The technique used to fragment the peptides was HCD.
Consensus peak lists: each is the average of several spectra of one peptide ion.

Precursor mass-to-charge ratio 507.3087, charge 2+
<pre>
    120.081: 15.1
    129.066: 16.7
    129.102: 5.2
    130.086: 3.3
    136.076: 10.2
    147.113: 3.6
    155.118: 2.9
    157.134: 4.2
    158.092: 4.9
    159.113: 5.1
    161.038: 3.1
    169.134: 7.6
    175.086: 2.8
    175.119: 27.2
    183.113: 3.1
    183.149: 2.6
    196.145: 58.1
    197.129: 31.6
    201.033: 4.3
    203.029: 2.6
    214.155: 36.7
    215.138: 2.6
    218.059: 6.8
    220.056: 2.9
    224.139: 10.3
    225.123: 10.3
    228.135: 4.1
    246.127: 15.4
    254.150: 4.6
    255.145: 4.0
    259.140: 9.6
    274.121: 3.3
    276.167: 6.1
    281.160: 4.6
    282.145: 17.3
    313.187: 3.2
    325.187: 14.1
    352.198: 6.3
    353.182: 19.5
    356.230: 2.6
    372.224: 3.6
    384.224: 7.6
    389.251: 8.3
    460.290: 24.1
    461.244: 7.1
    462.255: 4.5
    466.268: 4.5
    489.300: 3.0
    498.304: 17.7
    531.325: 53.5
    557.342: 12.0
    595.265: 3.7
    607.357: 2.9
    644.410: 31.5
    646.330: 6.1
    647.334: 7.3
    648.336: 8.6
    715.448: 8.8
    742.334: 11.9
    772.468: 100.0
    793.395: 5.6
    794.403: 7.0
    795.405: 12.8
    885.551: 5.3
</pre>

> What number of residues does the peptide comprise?
Residue count: 10.

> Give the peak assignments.
175.119 y1, 276.167 y2, 389.251 y3, 460.290 y4, 531.325 y5, 644.410 y6, 715.448 y7, 772.468 y8, 885.551 y9, 158.092 y1-17, 259.140 y2-17, 372.224 y3-17, 224.139 b2-18, 225.123 b2-17, 281.160 b3-18, 282.145 b3-17, 352.198 b4-18, 353.182 b4-17, 466.268 b5-17, 607.357 b7-18, 214.155 a2, 498.304 precursor-18^2, 129.066 GA internal, 197.129 IT-18 internal, 215.138 IT internal, 313.187 GALA internal

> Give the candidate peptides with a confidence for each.
QIGALAAITR - almost certain, 99%

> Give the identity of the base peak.
Ion y8 is the peak at m/z 772.468: the last 8 residues (GALAAITR), charge 1+.

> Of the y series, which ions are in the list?
y1, y2, y3, y4, y5, y6, y7, y8 and y9.